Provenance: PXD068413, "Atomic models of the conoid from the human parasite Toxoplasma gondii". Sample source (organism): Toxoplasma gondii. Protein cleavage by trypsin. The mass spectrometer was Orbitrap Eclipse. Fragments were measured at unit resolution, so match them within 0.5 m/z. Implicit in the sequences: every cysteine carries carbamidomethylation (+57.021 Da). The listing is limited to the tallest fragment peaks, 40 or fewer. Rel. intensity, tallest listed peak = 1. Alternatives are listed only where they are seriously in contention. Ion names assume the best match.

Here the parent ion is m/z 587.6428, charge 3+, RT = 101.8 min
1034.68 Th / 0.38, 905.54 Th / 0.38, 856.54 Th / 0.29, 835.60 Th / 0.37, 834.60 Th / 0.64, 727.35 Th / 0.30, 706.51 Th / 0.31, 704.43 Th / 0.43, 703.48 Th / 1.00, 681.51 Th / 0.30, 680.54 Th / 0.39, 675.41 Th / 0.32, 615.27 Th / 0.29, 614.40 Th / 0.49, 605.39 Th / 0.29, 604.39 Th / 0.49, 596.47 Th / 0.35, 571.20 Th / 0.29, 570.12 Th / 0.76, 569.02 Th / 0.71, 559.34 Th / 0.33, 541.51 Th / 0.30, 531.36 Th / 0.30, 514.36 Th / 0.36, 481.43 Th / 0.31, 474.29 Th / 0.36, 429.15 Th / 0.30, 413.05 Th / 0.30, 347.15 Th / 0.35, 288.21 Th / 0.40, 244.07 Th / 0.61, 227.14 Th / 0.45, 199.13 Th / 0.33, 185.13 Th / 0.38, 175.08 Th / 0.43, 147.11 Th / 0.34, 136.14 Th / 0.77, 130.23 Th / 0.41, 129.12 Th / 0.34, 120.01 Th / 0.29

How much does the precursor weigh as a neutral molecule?
1759.907 Da [(m/z − 1.00728) × 3].

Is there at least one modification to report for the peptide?
Nope.

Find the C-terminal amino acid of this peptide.
Residue: lysine (K).

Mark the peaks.
129.12 (a2 or y1-H2O), 147.11 (y1), 347.15 (y3), 429.15 (b9^2), 604.39 (y5), 614.40 (b7), 703.48 (y6), 704.43 (y6 13C), 727.35 (b8), 834.60 (y7), 835.60 (y7 13C), 856.54 (b9), 905.54 (y8), 1034.68 (y9)

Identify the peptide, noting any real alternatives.
VGAGESLIEAMVEQSLK
Confidence: 0.99

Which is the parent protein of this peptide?
Transmembrane protein (TGME49_288710, S8GHE1), residues 306 to 322.

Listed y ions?
y1, y3, y5, y6, y7, y8 and y9.